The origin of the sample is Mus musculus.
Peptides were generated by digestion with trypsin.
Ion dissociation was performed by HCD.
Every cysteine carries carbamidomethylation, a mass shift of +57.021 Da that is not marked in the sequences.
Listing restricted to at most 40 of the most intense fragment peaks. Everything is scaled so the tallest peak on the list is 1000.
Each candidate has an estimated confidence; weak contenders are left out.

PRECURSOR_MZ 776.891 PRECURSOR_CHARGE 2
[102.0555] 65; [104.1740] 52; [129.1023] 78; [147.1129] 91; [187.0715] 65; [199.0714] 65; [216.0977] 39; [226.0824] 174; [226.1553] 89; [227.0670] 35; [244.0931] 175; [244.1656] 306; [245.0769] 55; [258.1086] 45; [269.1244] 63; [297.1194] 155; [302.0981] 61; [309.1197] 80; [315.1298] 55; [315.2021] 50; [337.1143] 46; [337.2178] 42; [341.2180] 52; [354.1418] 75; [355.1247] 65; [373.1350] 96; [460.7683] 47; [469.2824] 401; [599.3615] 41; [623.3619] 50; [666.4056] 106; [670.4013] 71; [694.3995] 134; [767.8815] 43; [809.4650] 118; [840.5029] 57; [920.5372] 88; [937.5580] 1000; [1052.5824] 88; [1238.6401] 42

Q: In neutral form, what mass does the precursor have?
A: 1551.767 Da, the result of (m/z minus 1.00728) times 2.

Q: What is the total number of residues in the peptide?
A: Number of residues: 15.

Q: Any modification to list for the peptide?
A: No.

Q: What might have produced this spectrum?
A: ENAGEDPGLARQAPK (confident, 99%)

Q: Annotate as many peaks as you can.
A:
| m/z | ion |
|---|---|
| 102.0555 | a1 |
| 129.1023 | y1-H2O |
| 147.1129 | y1 |
| 187.0715 | int GE |
| 216.0977 | a2 |
| 226.0824 | b2-H2O |
| 226.1553 | y2-H2O |
| 227.0670 | b2-NH3 |
| 244.0931 | b2 |
| 244.1656 | y2 |
| 245.0769 | int ED |
| 258.1086 | int AGE |
| 297.1194 | b3-H2O |
| 302.0981 | int GED |
| 315.1298 | b3 |
| 315.2021 | y3 |
| 354.1418 | b4-H2O |
| 355.1247 | b4-NH3 |
| 373.1350 | int AGED |
| 460.7683 | y9-NH3++ |
| 469.2824 | y9++ |
| 599.3615 | y5 |
| 623.3619 | int PGLARQ |
| 670.4013 | y6 |
| 767.8815 | prec-H2O++ |
| 840.5029 | y8 |
| 920.5372 | y9-NH3 |
| 937.5580 | y9 |
| 1052.5824 | y10 |
| 1238.6401 | y12 |

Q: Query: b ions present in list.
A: b2 and b3.